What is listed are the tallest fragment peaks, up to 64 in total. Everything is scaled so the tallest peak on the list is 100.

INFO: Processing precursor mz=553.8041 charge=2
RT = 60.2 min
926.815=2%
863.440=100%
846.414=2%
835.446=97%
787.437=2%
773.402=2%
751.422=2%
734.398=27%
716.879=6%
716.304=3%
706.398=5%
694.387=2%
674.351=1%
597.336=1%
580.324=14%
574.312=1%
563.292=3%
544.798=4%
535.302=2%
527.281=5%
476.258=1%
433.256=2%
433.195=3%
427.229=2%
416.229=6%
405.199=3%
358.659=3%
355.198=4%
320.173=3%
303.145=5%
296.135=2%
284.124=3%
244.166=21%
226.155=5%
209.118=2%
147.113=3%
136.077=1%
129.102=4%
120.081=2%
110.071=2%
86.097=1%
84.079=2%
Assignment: YRLFPGEPK (prob. 99%)
Elemental formula: C53H79N13O13; Mass error: +1.5 ppm; Taxon: Mus musculus; Neutral mass: 1105.594 Da; Residues whose order the peaks leave open: Y1-R2, P5-G6
Annotated peaks:
mz,ion
86.097,imm(L/I)
120.081,imm(F)
129.102,y1-H2O
136.077,imm(Y)
147.113,y1
226.155,y2-H2O
244.166,y2
284.124,internal PGE
303.145,b2-NH3
320.173,b2
355.198,y3-H2O
416.229,b3-NH3
433.256,b3
527.281,y5
544.798,precursor-H2O^2
563.292,b4-NH3
580.324,b4
674.351,y6
734.398,b6
787.437,y7
835.446,a7
846.414,b7-NH3
863.440,b7

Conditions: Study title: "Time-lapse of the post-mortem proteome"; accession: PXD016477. The sample was sourced from Mus musculus. Conditions of this sample: strain: CBB6F1; material: mandible (dentary); genotype: wild type; treatment: post-mortem at 21 °C; time: 24 h post-mortem. Protease: trypsin. The data come from Q Exactive.